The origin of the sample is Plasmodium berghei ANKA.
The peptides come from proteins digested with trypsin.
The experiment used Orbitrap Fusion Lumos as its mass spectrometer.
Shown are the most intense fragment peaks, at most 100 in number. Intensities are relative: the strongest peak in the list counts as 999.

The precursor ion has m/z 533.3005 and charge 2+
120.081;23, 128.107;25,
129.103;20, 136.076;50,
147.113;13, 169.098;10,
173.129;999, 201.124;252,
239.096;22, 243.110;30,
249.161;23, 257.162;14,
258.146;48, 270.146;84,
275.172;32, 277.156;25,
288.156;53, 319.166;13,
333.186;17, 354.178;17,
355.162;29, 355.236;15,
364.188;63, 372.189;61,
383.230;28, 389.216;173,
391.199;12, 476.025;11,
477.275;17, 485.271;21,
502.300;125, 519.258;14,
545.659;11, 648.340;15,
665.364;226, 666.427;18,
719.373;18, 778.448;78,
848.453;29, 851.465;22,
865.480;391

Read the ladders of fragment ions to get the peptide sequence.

At charge 2+, a precursor m/z of 533.3005 gives a neutral mass of 1064.586 Da.

In the y series, reading runs from the C-terminus and begins at water plus a proton (19.018):
y1 147.113: +128.095 = K
y2 275.172: +128.059 = Q
y3 389.216: +114.044 = N
y4 502.300: +113.084 = L/I
y5 665.364: +163.064 = Y
y6 778.448: +113.084 = L/I
y7 865.480: +87.032 = S
Remaining mass between the last y ion and MH+: 200.11 = tentatively L/I + S, or T + V, order unknown

We read the b series from the N-terminus, starting from a proton (1.007):
b2 201.124: +200.117 = tentatively L/I + S, or T + V, order unknown
b3 288.156: +87.032 = S

Combined: [200.117]SLYLNQK. These steps give only the mass of each gap. L = Leu or Ile.

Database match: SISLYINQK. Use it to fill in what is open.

The gap of 200.117 is SI, calculated 200.116.
Peptide mass: 1064.587 Da (calculated).

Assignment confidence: near certain, 99%
Fragment annotation:
- 147.113: y1+
- 275.172: y2+
- 389.216: y3+
- 502.300: y4+
- 665.364: y5+
- 333.186: y5++
- 778.448: y6+
- 865.480: y7+
- 201.124: b2+
- 288.156: b3+
- 129.103: y1-H2O+
- 257.162: y2-H2O+
- 258.146: y2-NH3+
- 372.189: y3-NH3+
- 485.271: y4-NH3+
- 648.340: y5-NH3+
- 848.453: y7-NH3+
- 270.146: b3-H2O+
- 383.230: b4-H2O+
- 173.129: a2+
- 243.110: internal NQ
- 249.161: internal LY-CO
- 277.156: internal LY
- 364.188: internal SLY
- 391.199: internal YIN
- 477.275: internal ISLY
- 519.258: internal YINQ
- 136.076: immonium Y